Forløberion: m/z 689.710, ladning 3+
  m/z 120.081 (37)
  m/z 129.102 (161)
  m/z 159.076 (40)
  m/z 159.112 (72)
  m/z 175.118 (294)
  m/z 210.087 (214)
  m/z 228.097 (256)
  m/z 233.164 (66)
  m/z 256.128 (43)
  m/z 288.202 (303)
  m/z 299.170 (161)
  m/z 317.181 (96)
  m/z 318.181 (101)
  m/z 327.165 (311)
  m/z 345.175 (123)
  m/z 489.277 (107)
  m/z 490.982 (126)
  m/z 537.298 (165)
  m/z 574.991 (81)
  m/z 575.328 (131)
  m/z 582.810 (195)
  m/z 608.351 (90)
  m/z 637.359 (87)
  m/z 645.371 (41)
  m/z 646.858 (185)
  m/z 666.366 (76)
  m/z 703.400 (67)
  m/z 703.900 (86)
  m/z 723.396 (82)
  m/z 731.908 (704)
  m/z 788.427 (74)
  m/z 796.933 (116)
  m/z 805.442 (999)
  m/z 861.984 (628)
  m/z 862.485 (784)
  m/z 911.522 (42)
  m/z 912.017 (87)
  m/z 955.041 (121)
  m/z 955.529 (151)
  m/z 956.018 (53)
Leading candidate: ASSVIFGLKGYVAERKGER
Confidence: 90%
Lower-ranked matches: none close
Formula: C92H151N27O27
Intensity explained: 73%
Cleavages seen: 11 of 18
Protein match: Integrin-linked kinase-associated serine/threonine phosphatase 2C (ILKAP, Q9H0C8)
Residues: 100-118
Neutral mass: 2066.108 Da
What each peak is: 175.12 [y1]; 489.28 [y4]; 645.37 [y5]; 582.81 [y10^2+]; 646.86 [y11^2+]; 703.40 [y12^2+]; 731.91 [y13^2+]; 805.44 [y14^2+]; 861.98 [y15^2+]; 911.52 [y16^2+]; 955.04 [y17^2+]; 159.08 [b2]; 345.18 [b4]; 723.40 [y13-17^2+]; 796.93 [y14-17^2+]; 228.10 [b3-18]; 327.17 [b4-18]; 317.18 [a4]; 318.18 [internal IFG]; 120.08 [F immonium]; 703.90 [y12^2+ isotope]; 862.49 [y15^2+ isotope]; 912.02 [y16^2+ isotope]

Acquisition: The sample was sourced from Homo sapiens. The protein sample was treated with trypsin for digestion. The spectra were recorded with HCD fragmentation.